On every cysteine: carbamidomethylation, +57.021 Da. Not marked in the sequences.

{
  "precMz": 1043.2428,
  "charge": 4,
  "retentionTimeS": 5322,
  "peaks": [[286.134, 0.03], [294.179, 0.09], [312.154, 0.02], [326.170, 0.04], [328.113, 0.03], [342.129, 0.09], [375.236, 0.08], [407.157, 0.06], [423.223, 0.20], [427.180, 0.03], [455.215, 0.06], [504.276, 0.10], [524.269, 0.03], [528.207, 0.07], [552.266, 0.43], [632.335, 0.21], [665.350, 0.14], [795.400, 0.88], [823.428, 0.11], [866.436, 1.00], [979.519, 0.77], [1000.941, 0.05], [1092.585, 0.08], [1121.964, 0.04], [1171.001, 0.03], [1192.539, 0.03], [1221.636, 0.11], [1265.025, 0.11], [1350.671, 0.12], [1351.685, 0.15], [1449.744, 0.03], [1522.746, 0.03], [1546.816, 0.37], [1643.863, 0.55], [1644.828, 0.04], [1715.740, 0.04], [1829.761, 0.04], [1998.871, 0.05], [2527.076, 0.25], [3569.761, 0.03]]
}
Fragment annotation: 286.13 (b3), 294.18 (int(PPV)), 312.15 (int(PDV)), 326.17 (int(IDP)), 328.11 (int(DPD)), 342.13 (int(PDE)), 375.24 (y3), 423.22 (int(PPVE)), 427.18 (int(DPDV)), 455.22 (int(EIPD)), 504.28 (y4), 528.21 (int(PDEW)), 552.27 (int(PPVEE)), 632.34 (y5), 665.35 (int(PPVEEI)), 795.40 (y6), 866.44 (y7), 979.52 (y8), 1092.59 (y9), 1171.00 (b21++), 1221.64 (y10), 1350.67 (y11), 1351.69 (y11 iso1), 1449.74 (y12), 1546.82 (y13), 1643.86 (y14), 2527.08 (b22)
Best match: GIDPDVDNPELCHAHSEIPDEWPPVEEILAYQETVR (90%)
Precursor error: +2.3 ppm
Matched intensity: 90%
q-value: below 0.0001
Protein: Sulfatase-modifying factor enzyme domain-containing protein (SMACR_01803, A0A8S9A3S9)
Residues: 310-345

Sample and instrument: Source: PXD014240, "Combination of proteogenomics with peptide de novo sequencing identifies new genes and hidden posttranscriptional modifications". Organism: Sordaria macrospora. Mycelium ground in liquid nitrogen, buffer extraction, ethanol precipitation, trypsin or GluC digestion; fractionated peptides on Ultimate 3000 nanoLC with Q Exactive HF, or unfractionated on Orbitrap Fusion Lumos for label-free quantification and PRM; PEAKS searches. Sample details: strain: R19027 (wild type); genotype: wild type; genome: PRJNA391581; material: mycelium; time: 7 days; medium: BMM liquid medium; method: trypsin digestion, pH 8. For digestion, trypsin was used.